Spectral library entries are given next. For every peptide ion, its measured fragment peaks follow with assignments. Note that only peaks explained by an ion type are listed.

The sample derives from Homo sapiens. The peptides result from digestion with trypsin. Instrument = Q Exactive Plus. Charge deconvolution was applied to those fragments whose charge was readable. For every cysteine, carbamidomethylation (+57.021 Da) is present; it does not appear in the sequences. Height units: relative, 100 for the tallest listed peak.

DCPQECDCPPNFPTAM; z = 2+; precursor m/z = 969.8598
(150.058, 14) = y1
(221.095, 14) = y2
(252.134, 33) = PTA-H2O internal
(270.144, 18) = PTA internal
(276.064, 25) = b2
(309.155, 30) = PPN internal
(322.142, 13) = y3
(355.161, 55) = PQE internal
(359.171, 11) = PNF internal
(401.183, 4) = y4-H2O
(419.195, 93) = y4
(436.094, 4) = CDC internal
(456.222, 44) = PPNF internal
(469.187, 4) = CPPN internal
(501.175, 11) = b4
(515.192, 22) = CPQE internal
(566.263, 18) = y5
(612.204, 10) = b5-H2O
(630.217, 60) = b5
(654.325, 8) = PPNFPT internal
(762.253, 4) = a6
(777.360, 4) = y7
(790.245, 31) = b6
(857.382, 5) = y8-NH3
(874.411, 100) = y8
(905.276, 7) = b7
(1065.302, 15) = b8
(1520.514, 6) = b12
Posterior probability: 99%

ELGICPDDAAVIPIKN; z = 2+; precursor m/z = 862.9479
(133.042, 20) = imm C(cam)
(143.117, 20) = LG-CO internal
(171.112, 6) = LG internal
(183.147, 10) = IP-CO internal
(211.142, 14) = IP internal
(215.137, 17) = a2
(225.121, 26) = b2-H2O
(242.185, 5) = IK internal
(243.132, 10) = b2
(244.128, 4) = y2-NH3
(261.153, 51) = y2
(274.120, 3) = IC internal
(282.141, 7) = b3-H2O
(300.153, 40) = b3
(328.110, 8) = PDD internal
(331.140, 8) = GIC internal
(339.236, 25) = PIK internal
(357.173, 4) = DAAV internal
(373.116, 4) = CPD internal
(374.236, 4) = y3
(385.243, 13) = a4
(395.225, 10) = b4-H2O
(399.148, 8) = PDDA internal
(413.236, 6) = b4
(452.318, 3) = IPIK internal
(454.263, 10) = y4-NH3
(470.184, 19) = PDDAA internal
(471.289, 100) = y4
(488.141, 9) = CPDD internal
(555.253, 6) = b5-H2O
(569.252, 35) = PDDAAV internal
(584.370, 25) = y5
(825.514, 4) = y8
(1055.558, 2) = y10
(1135.584, 3) = y11-NH3
(1152.614, 49) = y11
(1295.621, 4) = y12-NH3
(1312.641, 31) = y12
Posterior probability: 99%